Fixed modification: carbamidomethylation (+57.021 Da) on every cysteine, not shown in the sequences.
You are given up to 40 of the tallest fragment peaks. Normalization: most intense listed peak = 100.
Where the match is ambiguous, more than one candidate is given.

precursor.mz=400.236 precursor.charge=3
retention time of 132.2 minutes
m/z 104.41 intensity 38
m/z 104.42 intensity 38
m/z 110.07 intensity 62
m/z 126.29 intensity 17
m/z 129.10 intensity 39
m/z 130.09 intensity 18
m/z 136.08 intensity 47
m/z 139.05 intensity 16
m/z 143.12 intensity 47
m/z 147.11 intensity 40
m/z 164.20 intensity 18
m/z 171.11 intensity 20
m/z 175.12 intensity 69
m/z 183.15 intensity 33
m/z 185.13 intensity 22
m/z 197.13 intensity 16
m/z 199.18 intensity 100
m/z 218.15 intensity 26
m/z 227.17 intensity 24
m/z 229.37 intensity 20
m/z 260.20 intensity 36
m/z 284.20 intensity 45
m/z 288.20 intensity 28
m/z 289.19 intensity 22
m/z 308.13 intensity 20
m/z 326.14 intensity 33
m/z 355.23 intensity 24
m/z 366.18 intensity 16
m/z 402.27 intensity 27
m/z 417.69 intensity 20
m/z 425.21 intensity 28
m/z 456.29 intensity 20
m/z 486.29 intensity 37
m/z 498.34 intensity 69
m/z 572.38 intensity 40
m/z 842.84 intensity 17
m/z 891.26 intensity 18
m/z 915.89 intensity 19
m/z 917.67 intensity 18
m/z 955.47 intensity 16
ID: STHVYLPLIR
How sure: confident
Formula: C56H91N15O14
Calculated monoisotopic mass: 1197.6870 Da
Backbone bonds with an ion: 5 of 9
Protein: Glycosyltransferase family 1 protein (wbmO, A0A0H3LL78)
Protein positions: 287-296
Taxon: Bordetella bronchiseptica
Precursor neutral mass: 1197.686 Da
Fragment annotation: y1 (175.12), y4 (498.34), imm. H (110.07), imm. Y (136.08), b3 (326.14), y2 (288.20), b4 (425.21), b3-H2O (308.13)

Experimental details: organism=Bordetella bronchiseptica. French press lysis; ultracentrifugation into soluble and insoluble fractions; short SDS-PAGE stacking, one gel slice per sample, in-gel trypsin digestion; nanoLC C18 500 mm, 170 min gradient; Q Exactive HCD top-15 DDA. Sample conditions: material: cells; medium: Stainer-Scholte medium. Proteins were subjected to digestion with trypsin. Note that the instrument was Q Exactive.